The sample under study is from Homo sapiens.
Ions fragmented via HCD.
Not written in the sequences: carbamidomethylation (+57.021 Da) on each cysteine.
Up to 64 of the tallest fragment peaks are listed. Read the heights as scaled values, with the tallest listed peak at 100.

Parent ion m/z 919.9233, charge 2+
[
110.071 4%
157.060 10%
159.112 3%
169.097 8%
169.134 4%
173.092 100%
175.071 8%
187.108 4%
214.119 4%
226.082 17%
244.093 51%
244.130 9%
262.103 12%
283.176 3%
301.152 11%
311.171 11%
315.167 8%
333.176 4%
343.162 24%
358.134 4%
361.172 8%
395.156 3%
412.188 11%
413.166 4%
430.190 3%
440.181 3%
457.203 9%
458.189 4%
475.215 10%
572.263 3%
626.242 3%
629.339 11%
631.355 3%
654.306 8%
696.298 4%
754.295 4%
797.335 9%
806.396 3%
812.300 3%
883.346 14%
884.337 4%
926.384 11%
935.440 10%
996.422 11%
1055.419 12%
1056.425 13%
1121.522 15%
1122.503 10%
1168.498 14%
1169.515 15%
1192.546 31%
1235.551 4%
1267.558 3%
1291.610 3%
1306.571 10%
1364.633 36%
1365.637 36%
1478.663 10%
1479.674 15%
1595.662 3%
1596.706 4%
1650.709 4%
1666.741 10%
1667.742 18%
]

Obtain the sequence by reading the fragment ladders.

A precursor at m/z 919.9233 with charge 2+ means a neutral mass of 1837.832 Da.

y fragments, read from the C-terminus, starting with one water and one proton (19.018):
y2 173.092: +154.074 = a gap consistent with G + P
y3 244.130: +71.038 = A
y(n) 430.190: +186.060 = a gap consistent with W, or A + D, or E + G
y(n) 696.298: +266.108 = a gap consistent with E + H
y(n) 797.335: +101.037 = T
y(n) 926.384: +129.049 = E
y(n) 1055.419: +129.035 = E
y(n) 1168.498: +113.079 = L/I
y(n) 1267.558: +99.060 = V
y(n) 1478.663: +211.105 = a gap consistent with N + P
Taking the last y ion from MH+ leaves 360.18 = a gap of unknown composition

Reading from the N-terminal end, the b series starts at a proton (1.007):
b2 175.071: +174.064 = possibly S + S
b3 262.103: +87.032 = S
b4 361.172: +99.069 = V
b5 475.215: +114.043 = N
b6 572.263: +97.048 = P
b(n) 1666.741: +1094.478 = a gap of unknown composition
From the last b ion to the whole peptide (MH+, less water): 154.09 = a gap consistent with G + P

Together the steps give [174.064]SVNPVLEET[266.108][186.060]A[154.074], with each open stretch written as its mass. Mass does not tell L from I, so L stands for either.

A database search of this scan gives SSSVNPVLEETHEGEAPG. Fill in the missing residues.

174.064: SS, 174.064 by calculation
266.108: HE, 266.102 by calculation
186.060: GE, 186.064 by calculation
154.074: PG, 154.074 by calculation
The peptide's calculated mass is 1837.833 Da.

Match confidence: 0.99
Labelled peaks: 173.09 is y2 | 244.13 is y3 | 430.19 is y5 | 696.30 is y7 | 797.34 is y8 | 926.38 is y9 | 1055.42 is y10 | 1168.50 is y11 | 1267.56 is y12 | 1364.63 is y13 | 1478.66 is y14 | 175.07 is b2 | 262.10 is b3 | 361.17 is b4 | 475.22 is b5 | 572.26 is b6 | 1666.74 is b16 | 412.19 is y5-H2O | 157.06 is b2-H2O | 244.09 is b3-H2O | 343.16 is b4-H2O | 457.20 is b5-H2O | 458.19 is b5-NH3 | 654.31 is b7-NH3 | 333.18 is a4 | 159.11 is int SV-CO | 169.10 is int AP | 187.11 is int SV | 214.12 is int VN | 301.15 is int SVN | 311.17 is int VNP | 110.07 is Imm-H | 1056.43 is y10 iso1 | 1365.64 is y13 iso1 | 1479.67 is y14 iso1 | 1667.74 is b16 iso1